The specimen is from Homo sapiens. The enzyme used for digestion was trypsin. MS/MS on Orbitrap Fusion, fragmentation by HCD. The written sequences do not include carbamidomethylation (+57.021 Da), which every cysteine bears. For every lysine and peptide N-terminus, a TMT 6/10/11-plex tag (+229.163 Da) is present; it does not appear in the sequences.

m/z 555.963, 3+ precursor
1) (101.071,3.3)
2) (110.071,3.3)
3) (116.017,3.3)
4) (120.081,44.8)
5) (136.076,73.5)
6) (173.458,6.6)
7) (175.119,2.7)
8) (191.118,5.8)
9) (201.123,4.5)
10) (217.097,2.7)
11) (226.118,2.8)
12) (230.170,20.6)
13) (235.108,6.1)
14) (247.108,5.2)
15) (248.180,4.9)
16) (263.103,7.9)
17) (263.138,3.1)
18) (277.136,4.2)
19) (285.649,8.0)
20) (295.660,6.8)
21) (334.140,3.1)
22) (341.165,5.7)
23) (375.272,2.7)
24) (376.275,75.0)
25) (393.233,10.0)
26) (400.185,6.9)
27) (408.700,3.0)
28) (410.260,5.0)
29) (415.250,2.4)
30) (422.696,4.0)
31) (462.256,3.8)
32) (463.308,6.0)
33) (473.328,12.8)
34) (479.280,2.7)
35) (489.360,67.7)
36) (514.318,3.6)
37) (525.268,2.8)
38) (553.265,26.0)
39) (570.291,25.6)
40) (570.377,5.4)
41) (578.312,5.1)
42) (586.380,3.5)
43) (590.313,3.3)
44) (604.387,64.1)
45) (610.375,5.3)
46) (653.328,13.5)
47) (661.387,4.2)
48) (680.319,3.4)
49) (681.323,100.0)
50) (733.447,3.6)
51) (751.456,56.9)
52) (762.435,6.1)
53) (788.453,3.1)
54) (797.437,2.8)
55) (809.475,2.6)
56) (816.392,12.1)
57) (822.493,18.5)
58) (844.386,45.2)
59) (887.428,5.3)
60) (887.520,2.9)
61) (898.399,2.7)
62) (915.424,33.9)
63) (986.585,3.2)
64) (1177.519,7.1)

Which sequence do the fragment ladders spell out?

The precursor's neutral mass is 1664.867 Da, given m/z 555.963 and charge 3+.

y series, read from the C-terminus, beginning at water plus a proton (19.018):
y1 376.275: +357.257 = K(+229.16)
y2 489.360: +113.085 = L/I
y3 604.387: +115.027 = D
y4 751.456: +147.069 = F
y5 822.493: +71.037 = A
MH+ minus the last y ion: 843.38 = a gap (residues unknown)

The b series is read from the N-terminus and starts from a proton (1.007):
b1 393.233: +392.226 = Y with the terminal +229.16
b2 553.265: +160.032 = C(+57.02)
b3 681.323: +128.058 = Q
b4 844.386: +163.063 = Y
b5 915.424: +71.038 = A
b7 1177.519: +262.095 = a gap consistent with D + F, or M + M
The whole peptide (MH+ - H2O) lies 470.34 above the last b ion, matching a gap consistent with K(+229.16) + L/I

The peptide that matches is YCQYAFDLK, with a calculated mass of 1664.864 Da. Note that the steps do not separate L from I.

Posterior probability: 0.99
Assignments:
101.071,imm(Q)
120.081,imm(F)
136.076,imm(Y)
230.170,cleaved tag
235.108,internal YA
263.103,internal FD
334.140,internal AFD
376.275,y(1)
393.233,b(1)
489.360,y(2)
525.268,a(2)
553.265,b(2)
586.380,y(3)-H2O
604.387,y(3)
653.328,a(3)
681.323,b(3)
733.447,y(4)-H2O
751.456,y(4)
816.392,a(4)
822.493,y(5)
844.386,b(4)
887.428,a(5)
898.399,b(5)-NH3
915.424,b(5)
1177.519,b(7)